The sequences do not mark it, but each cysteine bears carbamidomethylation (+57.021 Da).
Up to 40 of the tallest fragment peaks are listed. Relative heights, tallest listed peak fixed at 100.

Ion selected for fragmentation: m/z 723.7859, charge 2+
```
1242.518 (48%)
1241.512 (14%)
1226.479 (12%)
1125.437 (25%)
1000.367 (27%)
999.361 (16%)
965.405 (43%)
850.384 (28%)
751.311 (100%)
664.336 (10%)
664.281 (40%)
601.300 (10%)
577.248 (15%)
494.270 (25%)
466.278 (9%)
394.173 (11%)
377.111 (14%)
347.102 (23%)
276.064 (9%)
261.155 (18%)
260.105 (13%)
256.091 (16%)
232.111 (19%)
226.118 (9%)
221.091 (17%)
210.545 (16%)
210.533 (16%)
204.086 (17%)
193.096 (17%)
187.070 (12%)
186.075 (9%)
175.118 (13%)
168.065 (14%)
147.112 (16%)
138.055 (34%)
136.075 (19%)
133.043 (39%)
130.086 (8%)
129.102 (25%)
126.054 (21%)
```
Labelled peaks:
mz,ion
175.118,y1
577.248,y5
664.281,y6
751.311,y7
850.384,y8
965.405,y9
1125.437,y10
1226.479,y11
221.091,b2
193.096,a2
377.111,internal TCD
133.043,Imm-C(cam)
136.075,Imm-Y
Call: GYTCDVSSGACNR (near certain, 99%)
PTMs: only the fixed ones; Calculated monoisotopic mass: 1445.5664 Da; Matched intensity: 45%; Bond coverage: 8 of 12; Protein match: Progranulin-like (LOC116298313, A0A6P8IC93); Measured neutral mass: 1445.557 Da; Peptide ends: one end was not made by the enzyme; Stretches of unproven order: G1-Y2, G9-N12

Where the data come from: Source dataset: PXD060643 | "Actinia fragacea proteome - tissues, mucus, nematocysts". The sample comes from Actinia fragacea. Recorded for this sample: extract: SDT buffer protein extract, trypsin digest. Proteins were digested with trypsin. Acquisition details: instrument Q Exactive HF, fragmentation HCD.